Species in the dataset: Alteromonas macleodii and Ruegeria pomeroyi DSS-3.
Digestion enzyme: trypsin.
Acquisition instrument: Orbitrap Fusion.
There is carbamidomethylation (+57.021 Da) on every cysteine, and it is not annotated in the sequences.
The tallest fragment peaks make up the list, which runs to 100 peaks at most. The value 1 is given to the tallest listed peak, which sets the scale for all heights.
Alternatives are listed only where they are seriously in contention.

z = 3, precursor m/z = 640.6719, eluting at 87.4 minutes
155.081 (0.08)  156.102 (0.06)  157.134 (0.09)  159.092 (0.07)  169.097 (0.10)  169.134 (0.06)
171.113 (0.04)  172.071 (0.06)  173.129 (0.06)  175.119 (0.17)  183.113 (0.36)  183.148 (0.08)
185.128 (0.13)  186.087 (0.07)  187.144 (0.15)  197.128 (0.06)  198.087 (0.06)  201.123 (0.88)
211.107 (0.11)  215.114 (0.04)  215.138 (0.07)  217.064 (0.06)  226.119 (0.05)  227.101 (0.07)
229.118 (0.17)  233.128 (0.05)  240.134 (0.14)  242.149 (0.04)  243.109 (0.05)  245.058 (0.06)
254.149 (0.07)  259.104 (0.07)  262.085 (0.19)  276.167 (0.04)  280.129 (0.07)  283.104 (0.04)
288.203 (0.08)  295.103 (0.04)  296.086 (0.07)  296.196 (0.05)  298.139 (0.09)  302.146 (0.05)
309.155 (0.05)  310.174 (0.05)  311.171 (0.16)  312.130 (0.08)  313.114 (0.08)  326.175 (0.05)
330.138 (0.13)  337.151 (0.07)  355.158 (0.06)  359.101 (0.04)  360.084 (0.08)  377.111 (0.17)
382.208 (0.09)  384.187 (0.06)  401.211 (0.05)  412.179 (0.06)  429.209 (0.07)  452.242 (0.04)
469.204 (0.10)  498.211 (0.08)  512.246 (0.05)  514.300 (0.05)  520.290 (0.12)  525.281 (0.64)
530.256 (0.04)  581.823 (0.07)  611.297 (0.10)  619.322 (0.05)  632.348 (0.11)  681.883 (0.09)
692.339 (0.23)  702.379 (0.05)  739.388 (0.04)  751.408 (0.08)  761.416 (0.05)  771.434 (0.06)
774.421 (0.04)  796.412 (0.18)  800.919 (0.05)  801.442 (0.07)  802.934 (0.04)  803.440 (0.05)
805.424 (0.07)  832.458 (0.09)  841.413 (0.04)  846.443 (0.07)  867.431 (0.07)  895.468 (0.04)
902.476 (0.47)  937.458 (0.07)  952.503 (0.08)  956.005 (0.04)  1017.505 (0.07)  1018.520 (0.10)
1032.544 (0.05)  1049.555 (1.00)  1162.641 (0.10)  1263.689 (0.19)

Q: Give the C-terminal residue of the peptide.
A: That is arginine (R).

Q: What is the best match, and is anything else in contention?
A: {"EVSGGGAVTLPGVGKIYCR": 0.99}

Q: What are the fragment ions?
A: 1049.555 y9, 201.123 a2, 525.281 y9++, 1263.689 y11, 796.412 y6, 175.119 y1, 229.118 b2, 311.171 int PGVG, 187.144 int TL-CO, 211.107 b2-H2O, 632.348 y11++, 1162.641 y10, 469.204 b6-H2O, 611.297 y4, 298.139 b3-H2O, 681.883 y12++, 155.081 int PG, 952.503 y8, 498.211 y3, 215.138 int TL, 846.443 y17++, 254.149 int PGV, 581.823 y10++, 186.087 int GGA, 259.104 int SGGG, 172.071 int GGG, 197.128 int TL-H2O, 412.179 b5-H2O, 355.158 b4-H2O, 803.440 y16++ iso1, 243.109 int GGGA, 802.934 y16++, 739.388 y5, 774.421 y15++, 171.113 int AV
Likely interfering peptide: M(ox)NDPIGDMLTR, charge 2, m/z 639.79; its peaks: 262.085 b2, 276.167 y2, 377.111 b3, 520.290 y4, 692.339 y6, 805.424 y7, 902.476 y8, 1017.505 y9